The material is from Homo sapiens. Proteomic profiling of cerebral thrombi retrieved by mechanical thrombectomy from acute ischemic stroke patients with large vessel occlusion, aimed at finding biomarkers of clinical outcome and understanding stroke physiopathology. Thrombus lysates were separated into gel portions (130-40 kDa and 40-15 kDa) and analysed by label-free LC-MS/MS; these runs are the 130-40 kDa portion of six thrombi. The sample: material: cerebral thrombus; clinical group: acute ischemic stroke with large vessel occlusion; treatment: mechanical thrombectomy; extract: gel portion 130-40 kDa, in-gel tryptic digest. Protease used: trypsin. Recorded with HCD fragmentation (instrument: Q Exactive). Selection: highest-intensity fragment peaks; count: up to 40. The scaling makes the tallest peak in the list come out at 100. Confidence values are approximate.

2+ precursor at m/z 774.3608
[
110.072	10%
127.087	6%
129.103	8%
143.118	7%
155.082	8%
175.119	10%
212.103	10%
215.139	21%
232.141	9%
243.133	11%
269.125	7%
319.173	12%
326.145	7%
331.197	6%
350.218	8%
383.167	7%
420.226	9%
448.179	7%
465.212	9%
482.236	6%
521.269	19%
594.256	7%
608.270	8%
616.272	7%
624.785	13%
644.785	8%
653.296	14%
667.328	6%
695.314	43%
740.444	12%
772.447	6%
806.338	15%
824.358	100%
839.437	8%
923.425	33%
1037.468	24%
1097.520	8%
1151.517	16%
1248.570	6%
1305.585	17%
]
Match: LEGPNNVEC[Propionamide]TTSGR
Confidence: very strong, 99%
Modified residues: propionamide on C9; Chemical formula: C61H102N20O25S; Calculated mass: 1546.7046 Da; Backbone bonds with an ion: 11 of 13; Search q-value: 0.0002; Protein match: P-selectin (SELP, P16109); Position in protein: 608-621; Species: Homo sapiens; Neutral mass: 1546.707 Da; Order taken from the database: L1-E2
Assigned peaks: 824.36 -> y7; 695.31 -> y6; 923.43 -> y8; 1037.47 -> y9; 215.14 -> a2; 521.27 -> y5; 1305.59 -> y12; 1151.52 -> y10; 653.30 -> y12++; 624.79 -> y11++; 319.17 -> y3; 243.13 -> b2; 175.12 -> y1; 212.10 -> int. PN; 232.14 -> y2; 608.27 -> b6-NH3; 644.79 -> y12-NH3++; 155.08 -> int. GP; 326.15 -> int. PNN; 269.13 -> int. GPN; 383.17 -> int. GPNN; 616.27 -> y11-NH3++; 127.09 -> int. GP-CO; 1248.57 -> y11